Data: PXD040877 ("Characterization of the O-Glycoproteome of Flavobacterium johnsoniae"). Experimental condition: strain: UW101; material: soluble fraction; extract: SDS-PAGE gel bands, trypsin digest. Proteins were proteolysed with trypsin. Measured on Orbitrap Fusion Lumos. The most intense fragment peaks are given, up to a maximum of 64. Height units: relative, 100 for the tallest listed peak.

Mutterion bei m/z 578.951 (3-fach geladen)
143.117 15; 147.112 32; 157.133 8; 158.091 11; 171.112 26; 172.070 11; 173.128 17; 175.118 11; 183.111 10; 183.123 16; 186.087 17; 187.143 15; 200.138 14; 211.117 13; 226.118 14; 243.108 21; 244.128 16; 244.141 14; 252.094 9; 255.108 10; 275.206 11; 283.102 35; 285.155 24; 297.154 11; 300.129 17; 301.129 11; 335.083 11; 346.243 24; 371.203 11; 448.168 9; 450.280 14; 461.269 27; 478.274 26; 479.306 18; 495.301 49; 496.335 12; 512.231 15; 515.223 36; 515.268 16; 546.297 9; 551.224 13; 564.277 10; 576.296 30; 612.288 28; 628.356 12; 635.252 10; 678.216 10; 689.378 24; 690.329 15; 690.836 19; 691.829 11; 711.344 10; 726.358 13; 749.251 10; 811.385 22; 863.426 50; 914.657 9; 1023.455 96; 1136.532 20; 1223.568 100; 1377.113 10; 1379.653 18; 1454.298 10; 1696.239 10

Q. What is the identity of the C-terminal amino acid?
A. Residue: lysine (K).

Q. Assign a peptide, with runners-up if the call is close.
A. IGNAGVSIC(+57.02)C(+71.04)LDDAKK, probability 90%

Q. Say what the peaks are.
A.
a2 143.12
y1 147.11
NA-CO internal 158.09
b2 171.11
GN internal 172.07
NA internal 186.09
AK internal 200.14
GVS-H2O internal 226.12
GNA internal 243.11
GVS internal 244.13
y2 275.21
b3 285.16
GNAG internal 300.13
C(+57.02)C(+71.04) internal 335.08
y3 346.24
IC(+57.02)C(+71.04) internal 448.17
y4 461.27
y8^2+ 512.23
y5 576.30
y10^2+ 612.29
y6 689.38
y12^2+ 690.33
y12^2+ 13C 690.84
y15^2+ 811.39
y7 863.43
y8 1023.46
y9 1136.53
y10 1223.57
y12 1379.65

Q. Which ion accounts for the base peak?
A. m/z 1223.568 is due to y10, that is, the last 10 residues (SICCLDDAKK), charge 1+.